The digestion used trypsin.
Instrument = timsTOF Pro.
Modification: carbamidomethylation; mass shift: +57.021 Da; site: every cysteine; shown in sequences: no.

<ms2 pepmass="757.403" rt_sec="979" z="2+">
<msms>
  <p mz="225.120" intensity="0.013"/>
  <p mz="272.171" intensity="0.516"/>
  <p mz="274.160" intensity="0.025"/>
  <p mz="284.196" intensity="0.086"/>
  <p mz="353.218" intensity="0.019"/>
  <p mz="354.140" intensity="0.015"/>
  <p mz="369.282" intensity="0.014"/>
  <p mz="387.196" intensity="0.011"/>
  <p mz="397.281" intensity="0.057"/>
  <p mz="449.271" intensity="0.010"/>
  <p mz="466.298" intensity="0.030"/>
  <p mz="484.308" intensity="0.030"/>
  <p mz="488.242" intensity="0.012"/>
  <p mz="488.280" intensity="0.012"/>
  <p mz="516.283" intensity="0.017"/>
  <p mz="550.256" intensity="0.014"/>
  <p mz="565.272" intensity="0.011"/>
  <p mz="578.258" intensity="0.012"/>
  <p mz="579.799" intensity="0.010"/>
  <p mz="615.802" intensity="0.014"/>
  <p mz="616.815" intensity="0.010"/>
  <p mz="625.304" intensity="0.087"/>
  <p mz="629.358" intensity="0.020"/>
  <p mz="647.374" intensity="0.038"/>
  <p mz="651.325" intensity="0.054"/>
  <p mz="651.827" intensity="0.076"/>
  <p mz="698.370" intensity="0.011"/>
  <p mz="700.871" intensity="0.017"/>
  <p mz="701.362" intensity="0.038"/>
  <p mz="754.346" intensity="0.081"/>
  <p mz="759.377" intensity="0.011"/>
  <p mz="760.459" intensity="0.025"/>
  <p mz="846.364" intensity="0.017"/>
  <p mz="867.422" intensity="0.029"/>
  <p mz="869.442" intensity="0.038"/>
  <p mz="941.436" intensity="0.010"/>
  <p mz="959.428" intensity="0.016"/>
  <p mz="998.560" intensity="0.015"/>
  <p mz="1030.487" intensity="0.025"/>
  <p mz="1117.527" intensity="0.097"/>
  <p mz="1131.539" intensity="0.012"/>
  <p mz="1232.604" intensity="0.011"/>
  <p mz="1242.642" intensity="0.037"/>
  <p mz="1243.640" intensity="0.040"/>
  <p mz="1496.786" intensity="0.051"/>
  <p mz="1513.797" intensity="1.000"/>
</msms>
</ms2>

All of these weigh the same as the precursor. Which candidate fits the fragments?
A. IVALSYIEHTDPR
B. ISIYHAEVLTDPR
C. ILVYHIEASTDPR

Option A: IVALSYIEHTDPR.

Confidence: 0.99
Labelled peaks:
| m/z | ion |
|---|---|
| 272.171 | y2 |
| 387.196 | y3 |
| 488.242 | y4 |
| 625.304 | y5 |
| 754.346 | y6 |
| 867.422 | y7 |
| 1030.487 | y8 |
| 1117.527 | y9 |
| 615.802 | y10(2+) |
| 651.325 | y11(2+) |
| 700.871 | y12(2+) |
| 284.196 | b3 |
| 397.281 | b4 |
| 484.308 | b5 |
| 647.374 | b6 |
| 760.459 | b7 |
| 1242.642 | b11 |
| 550.256 | y9-H2O(2+) |
| 466.298 | b5-H2O |
| 629.358 | b6-H2O |
| 369.282 | a4 |
| 1513.797 | precursor |
| 354.140 | internal HTD |
| 651.827 | y11(2+) isotope |
| 1243.640 | b11 isotope |